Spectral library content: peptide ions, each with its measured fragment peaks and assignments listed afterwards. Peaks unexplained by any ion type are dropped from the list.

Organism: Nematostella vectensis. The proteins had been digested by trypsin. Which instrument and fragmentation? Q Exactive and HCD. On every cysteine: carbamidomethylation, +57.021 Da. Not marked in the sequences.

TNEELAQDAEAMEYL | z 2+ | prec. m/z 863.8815
132.10	10	y(1)
136.08	100	imm Y
175.09	3	internal AM-28
201.09	4	internal AE
203.09	7	internal AM
215.14	9	internal EL-28
216.10	6	b(2)
243.13	4	internal EL
244.09	3	internal NE
261.09	13	internal ME
265.12	7	internal EY-28
272.12	3	internal AEA
293.12	2	internal EY
295.17	32	y(2)
332.13	9	internal EAM
345.14	6	b(3)
424.21	2	y(3)
474.19	4	b(4)
495.19	3	internal AMEY
587.27	10	b(5)
658.31	8	b(6)
786.36	3	b(7)
901.39	3	b(8)
1101.47	8	b(10)
1172.52	9	b(11)
Conf.: firm

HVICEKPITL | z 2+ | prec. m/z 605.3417
84.05	25	imm E-18
84.08	31	imm K-17
86.10	86	imm L/I
102.06	23	imm E
110.07	89	imm H
133.04	14	imm C(cam)
209.14	92	a(2)
215.14	13	y(2)-18
233.15	24	y(2)
237.14	100	b(2)
332.21	14	b(3)-18
350.22	13	b(3)
403.16	10	internal ICE
443.29	14	y(4)
489.27	15	b(8)^2+
639.29	13	b(5)
767.39	19	b(6)
860.45	9	y(7)
973.54	28	y(8)
Conf.: firm

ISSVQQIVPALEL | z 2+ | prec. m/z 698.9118
101.07	6	imm Q
102.06	23	imm E
132.10	22	y(1)
173.13	18	a(2)
201.12	19	b(2)
243.13	100	y(2)-18
261.15	8	y(2)
268.17	7	internal VPA
282.18	37	internal PAL
341.22	6	internal QIV
356.22	19	y(3)-18
374.23	6	y(3)
411.22	42	internal PALE
542.32	54	y(5)
625.33	13	b(6)-18
641.39	8	y(6)
643.34	16	b(6)
756.42	15	b(7)
837.49	6	b(8)-18
838.48	5	b(8)-17
855.48	7	b(8)
1023.57	6	b(10)
Conf.: firm

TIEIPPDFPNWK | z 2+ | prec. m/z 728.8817
102.06	10	imm E
120.08	23	imm F
129.10	22	y(1)-18
147.11	10	y(1)
159.09	12	imm W
187.14	84	a(2)
197.13	13	b(2)-18
215.14	83	b(2)
243.13	20	internal IE
344.18	86	b(3)
500.75	34	y(8)^2+
544.29	18	y(4)
691.36	11	y(5)
903.44	12	y(7)
1000.49	100	y(8)
Conf.: firm

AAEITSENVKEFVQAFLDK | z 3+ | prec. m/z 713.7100
147.11	28	y(1)
244.13	12	a(3)
262.14	22	y(2)
272.12	100	b(3)
357.22	12	y(3)-18
375.23	11	y(3)
376.19	46	internal EFV
471.26	35	internal ENVK
522.29	22	y(4)
593.34	21	y(5)
719.39	12	y(12)^2+
721.39	25	y(6)
827.43	25	y(14)^2+
877.96	69	y(15)^2+
934.50	34	y(16)^2+
967.52	12	y(8)
999.02	26	y(17)^2+
1096.57	30	y(9)
1224.66	12	y(10)
Conf.: firm